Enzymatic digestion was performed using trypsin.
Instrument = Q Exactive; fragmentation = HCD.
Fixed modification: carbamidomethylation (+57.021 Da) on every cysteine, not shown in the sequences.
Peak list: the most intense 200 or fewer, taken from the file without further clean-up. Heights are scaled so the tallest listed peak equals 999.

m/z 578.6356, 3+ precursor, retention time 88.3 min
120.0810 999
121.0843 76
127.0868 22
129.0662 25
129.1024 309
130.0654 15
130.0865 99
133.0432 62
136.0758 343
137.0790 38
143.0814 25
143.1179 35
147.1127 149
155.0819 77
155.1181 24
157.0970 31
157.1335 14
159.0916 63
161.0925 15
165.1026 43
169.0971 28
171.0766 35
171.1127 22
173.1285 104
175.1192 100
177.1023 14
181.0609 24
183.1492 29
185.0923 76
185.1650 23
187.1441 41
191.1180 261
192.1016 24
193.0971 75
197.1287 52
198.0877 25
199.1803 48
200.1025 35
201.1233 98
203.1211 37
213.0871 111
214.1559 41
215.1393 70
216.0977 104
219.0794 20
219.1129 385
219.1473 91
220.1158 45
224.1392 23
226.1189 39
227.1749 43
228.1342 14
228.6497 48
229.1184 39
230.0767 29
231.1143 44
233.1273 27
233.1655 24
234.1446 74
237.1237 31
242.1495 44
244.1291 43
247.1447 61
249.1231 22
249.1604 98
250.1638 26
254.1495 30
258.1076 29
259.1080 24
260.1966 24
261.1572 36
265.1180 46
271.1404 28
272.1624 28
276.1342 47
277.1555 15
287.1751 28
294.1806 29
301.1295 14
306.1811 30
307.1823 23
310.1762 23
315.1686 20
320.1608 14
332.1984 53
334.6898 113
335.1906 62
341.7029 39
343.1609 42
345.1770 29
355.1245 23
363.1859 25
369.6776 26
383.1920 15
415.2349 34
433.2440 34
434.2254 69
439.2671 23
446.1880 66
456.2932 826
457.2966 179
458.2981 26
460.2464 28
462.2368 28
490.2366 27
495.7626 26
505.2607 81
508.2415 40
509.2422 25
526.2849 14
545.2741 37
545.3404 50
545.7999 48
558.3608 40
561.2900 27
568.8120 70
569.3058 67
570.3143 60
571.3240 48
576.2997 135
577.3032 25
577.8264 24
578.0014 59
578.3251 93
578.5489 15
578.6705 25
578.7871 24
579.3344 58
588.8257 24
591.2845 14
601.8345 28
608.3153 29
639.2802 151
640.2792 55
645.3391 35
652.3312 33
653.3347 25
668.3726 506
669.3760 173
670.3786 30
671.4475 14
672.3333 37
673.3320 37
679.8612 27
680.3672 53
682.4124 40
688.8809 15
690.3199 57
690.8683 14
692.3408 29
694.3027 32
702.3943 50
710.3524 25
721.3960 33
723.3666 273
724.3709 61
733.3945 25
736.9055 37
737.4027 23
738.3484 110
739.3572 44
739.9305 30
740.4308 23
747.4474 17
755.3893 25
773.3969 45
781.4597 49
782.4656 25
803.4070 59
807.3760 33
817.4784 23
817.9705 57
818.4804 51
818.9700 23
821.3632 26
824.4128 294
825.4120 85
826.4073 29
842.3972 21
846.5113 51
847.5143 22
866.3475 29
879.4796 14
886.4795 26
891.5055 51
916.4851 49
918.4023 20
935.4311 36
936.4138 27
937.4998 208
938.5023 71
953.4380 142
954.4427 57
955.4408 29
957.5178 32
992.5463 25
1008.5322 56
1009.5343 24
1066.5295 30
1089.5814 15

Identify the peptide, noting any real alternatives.
KDTYMVSQLPDPLAR
Probability: 99%
Alternative assignments: n/a

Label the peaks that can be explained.
y1 +R 175.1192, y4 +PLA 456.2932, y4^2 228.6497, y6 +PD 668.3726, y6^2 334.6898, y7 +L 781.4597, y14^2 803.4070, b2 +KD 244.1291, b3 +T 345.1770, b4 +Y 508.2415, b5 +M 639.2802, b6 +V 738.3484, b6^2 369.6776, b8 +SQ 953.4380, b9 +L 1066.5295, y4-NH3 439.2671, y5-H2O^2 277.1555, y8-H2O 891.5055, b2-H2O 226.1189, b7-H2O 807.3760, b8-H2O 935.4311, b8-NH3 936.4138, a6 710.3524, VSQ internal 315.1686, imm. Y 136.0758, imm. Y iso1 137.0790, y6^2 iso1 335.1906, y4 iso1 457.2966, y4 iso2 458.2981, b4 iso1 509.2422, b5 iso1 640.2792, y6 iso1 669.3760, y6 iso2 670.3786, b6 iso1 739.3572, y7 iso1 782.4656, b8 iso1 954.4427, b8 iso2 955.4408

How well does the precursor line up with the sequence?
m/z calculated: 578.6345. Resulting error: +1.8 ppm.

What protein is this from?
JmjC domain-containing protein (NEMVEDRAFT_v1g244906, A7SFI3), residues 127 to 141.

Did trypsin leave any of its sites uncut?
Yes, 1: after K1.

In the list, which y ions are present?
y1, y4, y6, y7 and y14.